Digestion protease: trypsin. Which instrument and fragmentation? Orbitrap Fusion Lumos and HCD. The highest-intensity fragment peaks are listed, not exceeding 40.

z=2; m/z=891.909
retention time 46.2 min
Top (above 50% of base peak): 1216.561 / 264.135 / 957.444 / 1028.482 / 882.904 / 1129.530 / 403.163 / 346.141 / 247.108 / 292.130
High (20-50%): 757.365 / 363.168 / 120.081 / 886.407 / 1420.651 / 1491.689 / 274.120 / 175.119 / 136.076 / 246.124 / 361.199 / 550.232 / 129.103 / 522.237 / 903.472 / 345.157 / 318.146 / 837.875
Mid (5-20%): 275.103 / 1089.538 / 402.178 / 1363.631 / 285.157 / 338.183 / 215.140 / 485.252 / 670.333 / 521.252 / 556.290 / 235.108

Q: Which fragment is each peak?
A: y1 = 175.119; y2 = 338.183; y3 = 485.252; y4 = 556.290; y5 = 670.333; y6 = 757.365; y7 = 886.407; y8 = 957.444; y9 = 1028.482; y10 = 1129.530; y11 = 1216.561; y12 = 1363.631; y13 = 1420.651; y14 = 1491.689; b2 = 292.130; b3 = 363.168; b2-H2O = 274.120; b2-NH3 = 275.103; b3-H2O = 345.157; b3-NH3 = 346.141; b4-H2O = 402.178; b4-NH3 = 403.163; b5-NH3 = 550.232; a2 = 264.135; precursor-H2O²⁺ = 882.904; YA internal = 235.108; imm F = 120.081; imm Y = 136.076

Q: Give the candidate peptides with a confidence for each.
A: QYAGFSTAAESNAFYR, probability 99%

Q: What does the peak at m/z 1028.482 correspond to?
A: m/z 1028.482: y9, the last 9 residues (AAESNAFYR), charge 1+.

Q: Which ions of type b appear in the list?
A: b2 and b3.